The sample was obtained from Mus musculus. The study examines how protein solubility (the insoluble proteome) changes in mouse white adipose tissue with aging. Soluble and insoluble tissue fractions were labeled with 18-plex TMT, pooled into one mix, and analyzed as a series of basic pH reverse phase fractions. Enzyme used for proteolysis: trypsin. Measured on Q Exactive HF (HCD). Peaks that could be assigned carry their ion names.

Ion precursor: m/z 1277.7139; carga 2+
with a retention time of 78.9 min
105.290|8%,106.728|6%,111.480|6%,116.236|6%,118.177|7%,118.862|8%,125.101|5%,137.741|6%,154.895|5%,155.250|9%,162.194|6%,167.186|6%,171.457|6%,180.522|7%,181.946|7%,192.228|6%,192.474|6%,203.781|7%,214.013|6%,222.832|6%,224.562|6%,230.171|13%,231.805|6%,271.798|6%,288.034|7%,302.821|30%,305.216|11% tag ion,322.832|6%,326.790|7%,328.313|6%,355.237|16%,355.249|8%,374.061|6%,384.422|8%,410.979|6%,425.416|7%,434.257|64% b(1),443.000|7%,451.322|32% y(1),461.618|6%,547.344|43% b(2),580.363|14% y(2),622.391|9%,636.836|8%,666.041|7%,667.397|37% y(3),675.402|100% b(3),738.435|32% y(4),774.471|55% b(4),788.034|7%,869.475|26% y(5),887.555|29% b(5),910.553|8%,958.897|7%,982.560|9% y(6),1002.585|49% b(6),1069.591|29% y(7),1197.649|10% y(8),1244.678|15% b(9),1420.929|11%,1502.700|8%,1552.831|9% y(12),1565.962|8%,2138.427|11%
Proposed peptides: {"(+304.21)-ELQVLDGANIQSIMASEK(+304.21)": "99%"}
Share of listed intensity explained: 61% | Backbone bonds with an ion: 15 of 17 | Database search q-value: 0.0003 | Taxon: Mus musculus | Neutral mass: 2553.413 Da | Residues whose order the peaks leave open: G7-N9